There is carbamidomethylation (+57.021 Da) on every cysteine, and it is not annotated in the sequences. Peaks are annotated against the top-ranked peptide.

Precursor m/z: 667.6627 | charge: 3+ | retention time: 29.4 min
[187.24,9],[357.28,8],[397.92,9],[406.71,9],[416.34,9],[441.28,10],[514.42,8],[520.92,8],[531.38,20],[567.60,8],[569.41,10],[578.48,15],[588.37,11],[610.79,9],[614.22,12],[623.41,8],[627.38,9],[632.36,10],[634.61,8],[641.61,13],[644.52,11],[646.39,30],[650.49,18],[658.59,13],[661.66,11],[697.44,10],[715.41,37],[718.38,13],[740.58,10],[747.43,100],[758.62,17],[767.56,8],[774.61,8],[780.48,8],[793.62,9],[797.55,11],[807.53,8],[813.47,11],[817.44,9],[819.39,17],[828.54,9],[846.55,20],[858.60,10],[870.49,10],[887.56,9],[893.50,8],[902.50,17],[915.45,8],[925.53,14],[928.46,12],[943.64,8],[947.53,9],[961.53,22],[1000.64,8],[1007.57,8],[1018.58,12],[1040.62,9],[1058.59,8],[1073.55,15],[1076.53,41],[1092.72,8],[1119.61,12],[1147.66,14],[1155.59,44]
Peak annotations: 416.34 = y3+ | 531.38 = y4+ | 646.39 = y5+ | 747.43 = y6+ | 846.55 = y7+ | 961.53 = y8+ | 1076.53 = y9+ | 887.56 = y15++ | 357.28 = b4+ | 715.41 = b7+ | 406.71 = b8++ | 925.53 = b9+ | 1040.62 = b10+ | 520.92 = b10++ | 1155.59 = b11+ | 578.48 = b11++ | 793.62 = b15++ | 514.42 = y4-NH3+ | 943.64 = y8-H2O+ | 697.44 = b7-H2O+ | 569.41 = b11-H2O++
Suggested sequence: AGVEKETPIDDVTDDQLR - almost certain
Calculated mass: 1999.9698 Da | Mass error: -1.8 ppm | Matched intensity: 49% | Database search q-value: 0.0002 | Order taken from the database: A1-V3, K5-T7, Q16-R18

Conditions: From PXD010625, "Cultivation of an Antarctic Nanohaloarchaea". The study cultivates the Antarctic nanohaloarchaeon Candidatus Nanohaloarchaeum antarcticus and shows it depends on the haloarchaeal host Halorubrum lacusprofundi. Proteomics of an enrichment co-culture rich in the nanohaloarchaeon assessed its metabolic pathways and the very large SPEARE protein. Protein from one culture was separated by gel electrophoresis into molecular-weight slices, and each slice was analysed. Conditions of this sample: run type: fraction series; organism: Candidatus Nanohaloarchaeum antarcticus with Halorubrum lacusprofundi (enrichment co-culture); material: cells (whole cell protein extract); extract: SDS-PAGE gel slice, in-gel trypsin digest; fraction: gel slice 95-175 kDa. Digest: trypsin. Acquired on Orbitrap Fusion Lumos. MS2 resolution: low (0.5 m/z tolerance).